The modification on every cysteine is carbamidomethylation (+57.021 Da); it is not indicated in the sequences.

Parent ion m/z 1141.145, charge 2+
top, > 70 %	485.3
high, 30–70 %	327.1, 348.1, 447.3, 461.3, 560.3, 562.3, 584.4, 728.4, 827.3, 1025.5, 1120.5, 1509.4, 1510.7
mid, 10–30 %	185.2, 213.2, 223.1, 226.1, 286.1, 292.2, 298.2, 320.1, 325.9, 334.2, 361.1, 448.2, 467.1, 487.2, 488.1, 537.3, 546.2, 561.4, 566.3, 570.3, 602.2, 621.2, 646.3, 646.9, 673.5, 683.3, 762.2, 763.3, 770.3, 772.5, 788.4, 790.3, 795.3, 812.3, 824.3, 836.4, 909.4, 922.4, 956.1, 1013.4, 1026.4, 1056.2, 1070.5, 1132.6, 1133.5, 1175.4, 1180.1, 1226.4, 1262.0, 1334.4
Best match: LLVAYIVPETEGAQNVVPQLK (90%)
Molecular formula: C105H173N25O31; Intensity explained: 23%; Bonds covered: 6 of 20; Organism: Trichodesmium erythraeum; Observed mass: 2280.275 Da; Order not shown by the fragments: L1-Y5, P8-N15, P18-K21
Marked peaks: [(485.3, "y4"), (560.3, "b5"), (1509.4, "y14"), (584.4, "y5"), (298.2, "a3"), (673.5, "b6"), (561.4, "b5 M+1"), (772.5, "b7"), (467.1, "y4-H2O"), (683.3, "y6"), (566.3, "y5-H2O")]

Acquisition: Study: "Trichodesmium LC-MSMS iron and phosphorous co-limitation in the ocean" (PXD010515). The origin of the sample is Trichodesmium erythraeum IMS101. Enzyme used for proteolysis: trypsin. Instrument used: Orbitrap Fusion. MS2 resolution: low (0.5 m/z tolerance).